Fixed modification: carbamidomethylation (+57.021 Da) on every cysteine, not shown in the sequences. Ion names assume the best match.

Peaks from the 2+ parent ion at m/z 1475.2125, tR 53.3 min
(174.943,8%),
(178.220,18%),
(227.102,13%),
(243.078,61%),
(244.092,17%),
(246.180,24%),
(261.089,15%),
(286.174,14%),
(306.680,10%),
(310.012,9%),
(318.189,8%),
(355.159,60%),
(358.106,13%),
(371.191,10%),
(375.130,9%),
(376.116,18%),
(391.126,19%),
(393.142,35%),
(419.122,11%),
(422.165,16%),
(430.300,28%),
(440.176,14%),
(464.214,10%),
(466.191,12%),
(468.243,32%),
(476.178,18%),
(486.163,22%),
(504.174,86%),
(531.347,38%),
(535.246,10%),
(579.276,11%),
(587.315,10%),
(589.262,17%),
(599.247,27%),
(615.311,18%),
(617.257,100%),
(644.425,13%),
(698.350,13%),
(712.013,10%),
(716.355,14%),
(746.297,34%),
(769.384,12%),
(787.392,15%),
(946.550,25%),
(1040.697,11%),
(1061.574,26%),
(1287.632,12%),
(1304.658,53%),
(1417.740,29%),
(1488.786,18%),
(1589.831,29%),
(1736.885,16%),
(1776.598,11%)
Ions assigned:
ion	m/z
y2	246.180
y4	430.300
y5	531.347
y6	644.425
y9	946.550
y10	1061.574
y12	1304.658
y13	1417.740
y14	1488.786
y15	1589.831
y16	1736.885
b2	261.089
b3	376.116
b4	504.174
b5	617.257
b6	746.297
y12-17	1287.632
b2-18	243.078
b3-18	358.106
b4-64	440.176
b4-18	486.163
b5-18	599.247
a4	476.178
a5	589.262
int. EP	227.102
int. DQ	244.092
int. TAI	286.174
int. PEQ	355.159
int. QLE	371.191
int. M[Oxidation]DQ	391.126
int. QLEP	468.243
int. PEQLF	615.311
int. PEQLFT	716.355
What it could be:
1. [Acetyl]-AM[Oxidation]DQLEPEQLFTAINEDTNSITAIVK (probable)
PTMs: acetylation on the N-terminus and oxidation on M2
Formula: C127H205N31O47S
Theoretical neutral mass: 2948.4325 Da
Precursor error: -7.5 ppm
Cleavages seen: 16 of 25
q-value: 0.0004
Residues whose order the peaks leave open: A1-M2, P7-L10, N15-E16, T18-S20, A23-I24, V25-K26

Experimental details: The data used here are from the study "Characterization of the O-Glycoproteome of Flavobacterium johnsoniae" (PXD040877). Species sampled: Flavobacterium johnsoniae UW101. Recorded for this sample: strain: UW101; material: soluble fraction; extract: SDS-PAGE gel bands, trypsin digest. Cleavage enzyme: trypsin. Analysis was carried out on Orbitrap Fusion Lumos.